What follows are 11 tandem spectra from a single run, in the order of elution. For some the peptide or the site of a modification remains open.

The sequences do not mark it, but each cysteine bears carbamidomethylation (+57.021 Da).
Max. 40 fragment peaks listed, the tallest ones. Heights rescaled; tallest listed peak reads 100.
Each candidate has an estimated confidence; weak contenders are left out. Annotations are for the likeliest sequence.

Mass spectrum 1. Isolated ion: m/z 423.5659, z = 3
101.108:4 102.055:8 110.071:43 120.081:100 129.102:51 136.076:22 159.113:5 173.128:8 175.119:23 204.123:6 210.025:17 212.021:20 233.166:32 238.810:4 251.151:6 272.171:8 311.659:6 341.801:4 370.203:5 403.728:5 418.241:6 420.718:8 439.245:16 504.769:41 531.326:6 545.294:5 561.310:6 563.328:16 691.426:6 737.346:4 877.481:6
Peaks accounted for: 175.12 [y1+] | 272.17 [y2+] | 563.33 [y4+] | 691.43 [y5+] | 403.73 [y6++] | 877.48 [y7+] | 439.25 [y7++] | 504.77 [y8++] | 561.31 [y9++] | 233.17 [a2+] | 101.11 [K immonium] | 120.08 [F immonium] | 136.08 [Y immonium]
ID: FLMADKYKPR
Confidence: very strong
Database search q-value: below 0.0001; Organism: Caenorhabditis elegans; Precursor neutral mass: 1267.676 Da

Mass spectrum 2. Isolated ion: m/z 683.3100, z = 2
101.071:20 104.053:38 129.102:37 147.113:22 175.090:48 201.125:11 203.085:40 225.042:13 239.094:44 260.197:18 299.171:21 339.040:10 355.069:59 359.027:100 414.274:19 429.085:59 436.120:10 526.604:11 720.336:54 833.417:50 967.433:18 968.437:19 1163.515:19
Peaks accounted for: 147.11 [y1+] | 260.20 [y2+] | 720.34 [y6+] | 833.42 [y7+] | 203.09 [b2+] | 129.10 [y1-H2O+] | 175.09 [a2+] | 101.07 [Q immonium] | 104.05 [M immonium]
ID: MASDQLTDEDIK
Confidence: strong
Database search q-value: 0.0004; Organism: Caenorhabditis elegans; Precursor neutral mass: 1364.605 Da

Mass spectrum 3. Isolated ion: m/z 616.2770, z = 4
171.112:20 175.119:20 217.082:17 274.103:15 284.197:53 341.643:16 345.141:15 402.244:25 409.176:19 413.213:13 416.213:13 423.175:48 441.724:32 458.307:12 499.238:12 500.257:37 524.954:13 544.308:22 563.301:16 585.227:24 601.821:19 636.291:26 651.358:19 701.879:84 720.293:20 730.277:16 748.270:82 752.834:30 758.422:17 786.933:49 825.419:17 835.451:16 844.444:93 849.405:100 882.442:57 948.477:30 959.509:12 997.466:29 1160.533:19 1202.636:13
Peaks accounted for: 175.12 [y1+] | 500.26 [y4+] | 825.42 [y7+] | 413.21 [y7++] | 882.44 [y8+] | 441.72 [y8++] | 997.47 [y9+] | 499.24 [y9++] | 1160.53 [y10+] | 752.83 [y13++] | 585.23 [b6+] | 423.18 [b8++] | 636.29 [y11-NH3++] | 730.28 [b7-H2O+] | 217.08 [internal-SE] | 345.14 [internal-SEQ]
ID: SSAHSDYPISEQYDGPLDSTHR
Confidence: strong
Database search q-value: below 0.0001; Organism: Caenorhabditis elegans; Precursor neutral mass: 2461.079 Da

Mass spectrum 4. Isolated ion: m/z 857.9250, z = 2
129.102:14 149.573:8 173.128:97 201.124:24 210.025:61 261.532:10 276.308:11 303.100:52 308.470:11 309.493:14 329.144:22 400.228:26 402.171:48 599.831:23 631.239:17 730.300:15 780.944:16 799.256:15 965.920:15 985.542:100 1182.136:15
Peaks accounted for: 400.23 [y3+] | 985.54 [y9+] | 599.83 [y11++] | 303.10 [b2+] | 402.17 [b3+] | 631.24 [b5+] | 730.30 [b6+] | 329.14 [internal-VDN]
ID: (+42.01)-MEVDNVKPSSSVPQR
Confidence: strong
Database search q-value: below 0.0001; Organism: Caenorhabditis elegans; Precursor neutral mass: 1713.835 Da

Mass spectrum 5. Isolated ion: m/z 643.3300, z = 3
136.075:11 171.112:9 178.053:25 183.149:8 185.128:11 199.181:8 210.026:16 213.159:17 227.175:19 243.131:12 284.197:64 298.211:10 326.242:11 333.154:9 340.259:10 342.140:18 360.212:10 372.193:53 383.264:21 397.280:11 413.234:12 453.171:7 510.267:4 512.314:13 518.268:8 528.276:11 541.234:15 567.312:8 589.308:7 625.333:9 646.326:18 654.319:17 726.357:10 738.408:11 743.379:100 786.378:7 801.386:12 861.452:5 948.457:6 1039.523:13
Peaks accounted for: 342.14 [y3+] | 541.23 [y5+] | 654.32 [y6+] | 801.39 [y7+] | 948.46 [y8+] | 528.28 [b5+] | 625.33 [b6+] | 738.41 [b7+] | 453.17 [y4-NH3+] | 510.27 [b5-H2O+]
ID: NKLGDPIAGNFFLAQHEG
Confidence: strong
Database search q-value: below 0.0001; Organism: Caenorhabditis elegans; Precursor neutral mass: 1926.968 Da

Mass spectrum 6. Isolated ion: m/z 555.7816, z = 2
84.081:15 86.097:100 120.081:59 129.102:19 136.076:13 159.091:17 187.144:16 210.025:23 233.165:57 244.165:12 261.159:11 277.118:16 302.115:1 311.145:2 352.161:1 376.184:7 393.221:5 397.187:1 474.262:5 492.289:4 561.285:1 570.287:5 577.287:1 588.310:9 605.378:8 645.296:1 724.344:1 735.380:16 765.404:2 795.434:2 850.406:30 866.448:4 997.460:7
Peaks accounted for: 474.26 [y4+] | 588.31 [y5+] | 735.38 [y6+] | 850.41 [y7+] | 997.46 [y8+] | 261.16 [b2+] | 376.18 [b3+] | 233.17 [a2+] | 86.10 [L/I immonium] | 120.08 [F immonium]
ID: LFDFNGLER
Confidence: very strong
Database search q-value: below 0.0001; Organism: Caenorhabditis elegans; Precursor neutral mass: 1109.549 Da

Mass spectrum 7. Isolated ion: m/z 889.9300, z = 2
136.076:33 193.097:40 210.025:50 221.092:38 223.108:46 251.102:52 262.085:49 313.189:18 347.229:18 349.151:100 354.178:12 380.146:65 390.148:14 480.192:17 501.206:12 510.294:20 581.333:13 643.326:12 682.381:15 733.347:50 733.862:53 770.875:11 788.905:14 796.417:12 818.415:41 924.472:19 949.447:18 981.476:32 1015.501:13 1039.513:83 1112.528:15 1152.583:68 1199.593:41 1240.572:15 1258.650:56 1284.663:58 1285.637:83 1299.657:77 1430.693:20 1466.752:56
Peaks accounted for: 347.23 [y3+] | 510.29 [y4+] | 581.33 [y5+] | 682.38 [y6+] | 796.42 [y7+] | 924.47 [y8+] | 1039.51 [y9+] | 1152.58 [y10+] | 1299.66 [y11+] | 1430.69 [y12+] | 221.09 [b2+] | 349.15 [b3+] | 480.19 [b4+] | 770.88 [y13-H2O++] | 193.10 [a2+] | 136.08 [Y immonium]
ID: GYQMFIDQNTAYLSK
Confidence: very strong
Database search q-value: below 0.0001; Organism: Caenorhabditis elegans; Precursor neutral mass: 1777.845 Da

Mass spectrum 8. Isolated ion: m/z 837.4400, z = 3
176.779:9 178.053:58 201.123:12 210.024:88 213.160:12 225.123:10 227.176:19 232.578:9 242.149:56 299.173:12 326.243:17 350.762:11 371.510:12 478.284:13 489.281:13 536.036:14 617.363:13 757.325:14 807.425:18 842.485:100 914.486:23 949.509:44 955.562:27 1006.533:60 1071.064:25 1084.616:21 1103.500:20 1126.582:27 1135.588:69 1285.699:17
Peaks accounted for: 489.28 [y4+] | 617.36 [y5+] | 842.49 [y7+] | 955.56 [y8+] | 478.28 [y8++] | 1084.62 [y9+] | 807.43 [y14++] | 949.51 [y17++] | 242.15 [b2+] | 1126.58 [y20-NH3++] | 225.12 [b2-NH3+] | 201.12 [internal-SI] | 299.17 [internal-LAN]
ID: IQEELANVAEESIEIPQKVQSR
Confidence: strong
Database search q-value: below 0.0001; Organism: Caenorhabditis elegans; Precursor neutral mass: 2509.298 Da

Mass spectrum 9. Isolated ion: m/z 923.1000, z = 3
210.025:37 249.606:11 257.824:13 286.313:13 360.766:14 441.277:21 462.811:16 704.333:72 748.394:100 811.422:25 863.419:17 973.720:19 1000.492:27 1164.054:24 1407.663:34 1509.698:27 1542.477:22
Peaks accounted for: 748.39 [y6+] | 863.42 [y7+] | 1407.66 [y11+] | 704.33 [y11++] | 441.28 [b4+]
ID: VNKVDDEASGMITPYFHDPTVFER
Confidence: weak
Precursor neutral mass: 2766.278 Da

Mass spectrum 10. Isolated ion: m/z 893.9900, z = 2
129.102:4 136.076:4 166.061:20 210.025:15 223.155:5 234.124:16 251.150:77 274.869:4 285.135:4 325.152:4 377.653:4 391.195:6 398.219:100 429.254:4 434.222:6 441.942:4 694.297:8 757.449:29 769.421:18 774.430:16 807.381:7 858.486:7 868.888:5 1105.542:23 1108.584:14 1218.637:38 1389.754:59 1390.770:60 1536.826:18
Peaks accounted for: 434.22 [y4+] | 757.45 [y7+] | 858.49 [y8+] | 1108.58 [y10+] | 1389.75 [y13+] | 1536.83 [y14+] | 251.15 [b2+] | 398.22 [b3+] | 129.10 [y1-H2O+] | 223.16 [a2+] | 285.14 [internal-HF] | 136.08 [Y immonium]
ID: IHFPLASYTPLISAEK
Confidence: strong
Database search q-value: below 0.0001; Organism: Caenorhabditis elegans; Precursor neutral mass: 1785.965 Da

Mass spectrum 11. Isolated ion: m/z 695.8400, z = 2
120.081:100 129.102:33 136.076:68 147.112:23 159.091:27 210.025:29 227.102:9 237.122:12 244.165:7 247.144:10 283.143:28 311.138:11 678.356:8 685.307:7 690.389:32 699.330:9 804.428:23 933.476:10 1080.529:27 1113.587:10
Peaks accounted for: 690.39 [y6+] | 804.43 [y7+] | 933.48 [y8+] | 1080.53 [y9+] | 311.14 [b2+] | 283.14 [a2+] | 120.08 [F immonium] | 136.08 [Y immonium]
ID: FYFENPGIFTR
Confidence: strong
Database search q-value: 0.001; Organism: Caenorhabditis elegans; Precursor neutral mass: 1389.665 Da

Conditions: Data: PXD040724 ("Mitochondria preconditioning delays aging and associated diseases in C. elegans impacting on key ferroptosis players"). Organism(s): Caenorhabditis elegans. Sample conditions: material: whole worms; extract: tryptic digest of worm lysate. Cleavage enzyme: trypsin. Mass spectrometer used: Q Exactive.